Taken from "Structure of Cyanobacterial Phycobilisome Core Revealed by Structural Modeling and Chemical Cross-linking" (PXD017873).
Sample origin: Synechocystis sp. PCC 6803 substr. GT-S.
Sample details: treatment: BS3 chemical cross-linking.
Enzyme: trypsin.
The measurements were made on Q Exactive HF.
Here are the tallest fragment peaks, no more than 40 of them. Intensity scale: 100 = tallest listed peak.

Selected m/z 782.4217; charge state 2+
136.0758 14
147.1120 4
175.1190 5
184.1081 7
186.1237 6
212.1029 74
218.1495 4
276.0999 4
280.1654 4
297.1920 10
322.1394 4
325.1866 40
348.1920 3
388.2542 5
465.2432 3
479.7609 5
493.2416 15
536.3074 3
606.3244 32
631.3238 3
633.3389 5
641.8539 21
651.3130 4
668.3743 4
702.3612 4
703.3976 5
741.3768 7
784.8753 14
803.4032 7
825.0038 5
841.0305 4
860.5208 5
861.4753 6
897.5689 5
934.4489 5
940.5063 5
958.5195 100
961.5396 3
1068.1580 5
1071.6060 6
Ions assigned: 147.1120 -> y1, 218.1495 -> y2, 388.2542 -> y4, 703.3976 -> y7, 861.4753 -> y9, 958.5195 -> y10, 479.7609 -> y10++, 1071.6060 -> y11, 536.3074 -> y11++, 641.8539 -> y13++, 493.2416 -> b5, 606.3244 -> b6, 940.5063 -> y10-H2O, 633.3389 -> y13-NH3++, 465.2432 -> a5, 184.1081 -> int(PN-CO), 212.1029 -> int(PN), 325.1866 -> int(PNL)
Top candidate: (pyro)-QAVPNLPGTSIDAVAK [99%]
Elemental formula: C69H114N18O23
Calculated mass: 1562.8304 Da
Precursor error: -1.0 ppm
Species: Synechocystis sp.
Neutral mass: 1562.829 Da